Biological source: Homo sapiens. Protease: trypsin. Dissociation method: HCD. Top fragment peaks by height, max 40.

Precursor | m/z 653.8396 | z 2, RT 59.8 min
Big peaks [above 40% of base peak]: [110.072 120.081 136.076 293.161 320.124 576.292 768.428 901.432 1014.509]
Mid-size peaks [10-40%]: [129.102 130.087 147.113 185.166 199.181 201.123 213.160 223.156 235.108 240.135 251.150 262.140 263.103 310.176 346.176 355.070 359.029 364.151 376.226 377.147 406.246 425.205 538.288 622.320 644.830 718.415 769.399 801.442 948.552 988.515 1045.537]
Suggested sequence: [+42.0106]-LHISEFLYDK - 99%
PTMs: acetylation on the N-terminus; Chemical formula: C62H91N13O18; Calculated mass: 1305.6605 Da; Error: +3.2 ppm; Share of listed intensity explained: 58%; Protein: Putative ATP-dependent RNA helicase DHX57 (DHX57, Q6P158); Position in protein: 387-396; Precursor neutral mass: 1305.665 Da; Order taken from the database: S4-E5
Assigned peaks: 147.113 -> y1 +K; 262.140 -> y2 +D; 425.205 -> y3 +Y; 538.288 -> y4 +L; 901.432 -> y7 +SEF; 1014.509 -> y8 +I; 576.292 -> y9^2 +H; 293.161 -> b2 +[+42.0106]-LH; 406.246 -> b3 +I; 622.320 -> b5 +SE; 1045.537 -> b8 +FLY; 129.102 -> y1-H2O; 130.087 -> y1-NH3; 644.830 -> precursor-H2O^2; 201.123 -> internal IS; 223.156 -> internal HI-CO; 251.150 -> internal HI; 364.151 -> internal SEF; 110.072 -> imm(H); 120.081 -> imm(F); 136.076 -> imm(Y)